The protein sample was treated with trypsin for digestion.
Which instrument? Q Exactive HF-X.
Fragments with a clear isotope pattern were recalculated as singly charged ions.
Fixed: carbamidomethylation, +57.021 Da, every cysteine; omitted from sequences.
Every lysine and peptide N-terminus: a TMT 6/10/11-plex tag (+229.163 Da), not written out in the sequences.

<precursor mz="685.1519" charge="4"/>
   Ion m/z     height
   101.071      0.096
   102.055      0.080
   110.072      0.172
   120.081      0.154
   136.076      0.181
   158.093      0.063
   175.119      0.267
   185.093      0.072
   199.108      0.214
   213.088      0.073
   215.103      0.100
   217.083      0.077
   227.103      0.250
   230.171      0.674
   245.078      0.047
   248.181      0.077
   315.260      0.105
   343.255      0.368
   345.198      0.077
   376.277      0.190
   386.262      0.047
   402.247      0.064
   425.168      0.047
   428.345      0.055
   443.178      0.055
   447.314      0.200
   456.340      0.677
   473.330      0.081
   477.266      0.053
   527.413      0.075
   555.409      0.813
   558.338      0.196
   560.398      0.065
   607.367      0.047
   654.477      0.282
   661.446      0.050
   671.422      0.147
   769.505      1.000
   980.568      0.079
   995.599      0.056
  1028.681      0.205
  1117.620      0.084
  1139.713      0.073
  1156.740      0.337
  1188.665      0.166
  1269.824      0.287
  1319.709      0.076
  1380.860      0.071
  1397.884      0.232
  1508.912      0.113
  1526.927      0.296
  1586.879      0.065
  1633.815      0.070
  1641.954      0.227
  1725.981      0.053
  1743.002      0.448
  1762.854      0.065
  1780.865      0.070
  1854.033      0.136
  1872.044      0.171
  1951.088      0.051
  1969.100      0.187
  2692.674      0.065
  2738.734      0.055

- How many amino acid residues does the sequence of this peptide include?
  20 amino acid residues.

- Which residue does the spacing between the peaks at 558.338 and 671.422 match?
  Difference 113.084, in line with leucine or isoleucine (L/I) (residue mass 113.084).

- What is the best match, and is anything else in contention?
  LLVVDPETDEQLQKLGVQVR (0.99)

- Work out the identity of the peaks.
  101.07 is imm Q | 102.06 is imm E | 158.09 is y1-NH3 | 175.12 is y1 | 185.09 is internal DP-CO | 199.11 is internal PE-CO | 213.09 is internal DP | 215.10 is internal VD | 217.08 is internal TD | 227.10 is internal PE | 230.17 is intact tag | 245.08 is internal DE | 315.26 is a1 | 343.26 is b1 | 402.25 is y3 | 428.35 is a2 | 443.18 is internal DPET | 456.34 is b2 | 527.41 is a3 | 555.41 is b3 | 558.34 is y5 | 654.48 is b4 | 671.42 is y6 | 769.51 is b5 | 995.60 is b7 | 1028.68 is y7 | 1139.71 is y8-NH3 | 1156.74 is y8 | 1269.82 is y9 | 1380.86 is y10-NH3 | 1397.88 is y10 | 1508.91 is y11-H2O | 1526.93 is y11 | 1641.95 is y12 | 1725.98 is y13-NH3 | 1743.00 is y13 | 1854.03 is y14-H2O | 1872.04 is y14 | 1951.09 is y15-H2O | 1969.10 is y15

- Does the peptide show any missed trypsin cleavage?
  Missed cleavage count: 1; located after K14.

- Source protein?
  Na(+)/H(+) exchange regulatory cofactor NHE-RF1 (NHERF1, O14745), residues 88 to 107.